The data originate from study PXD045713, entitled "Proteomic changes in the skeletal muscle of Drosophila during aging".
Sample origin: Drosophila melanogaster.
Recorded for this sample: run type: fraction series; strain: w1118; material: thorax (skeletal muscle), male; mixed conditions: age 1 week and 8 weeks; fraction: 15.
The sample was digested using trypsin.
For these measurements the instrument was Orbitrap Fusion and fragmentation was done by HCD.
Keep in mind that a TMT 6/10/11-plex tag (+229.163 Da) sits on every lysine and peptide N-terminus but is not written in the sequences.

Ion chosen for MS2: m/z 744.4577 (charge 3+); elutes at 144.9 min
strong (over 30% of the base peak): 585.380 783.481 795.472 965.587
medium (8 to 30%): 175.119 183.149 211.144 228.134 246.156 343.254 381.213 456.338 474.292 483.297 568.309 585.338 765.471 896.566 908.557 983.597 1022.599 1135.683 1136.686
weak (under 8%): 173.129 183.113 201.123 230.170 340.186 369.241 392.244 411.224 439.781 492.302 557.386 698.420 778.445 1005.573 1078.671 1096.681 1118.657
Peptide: ILEPTLSILNLPLPIEAR, probability 99%
Modified residues: only the fixed ones
Molecular formula: C101[13C]4H180N23[15N]O28
Intensity explained: 90%
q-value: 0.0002
Measured neutral mass: 2230.351 Da
Fragment ions:
internal LS-CO 173.13
y1 175.12
internal LS-H2O 183.11
internal LP-CO 183.15
internal LS 201.12
internal LP 211.14
internal LN 228.13
whole tag 230.17
y2 246.16
internal LEP 340.19
b1 343.25
internal PIEA 411.22
b2 456.34
a3 557.39
y5-NH3 568.31
y5 585.34
b3 585.38
y6 698.42
b5-H2O 765.47
y7-NH3 778.45
b5 783.48
y7 795.47
b6 896.57
y8 908.56
b7-H2O 965.59
b7 983.60
y9-NH3 1005.57
y9 1022.60
b8-H2O 1078.67
b8 1096.68
y10-NH3 1118.66
y10 1135.68
y10 isotope 1136.69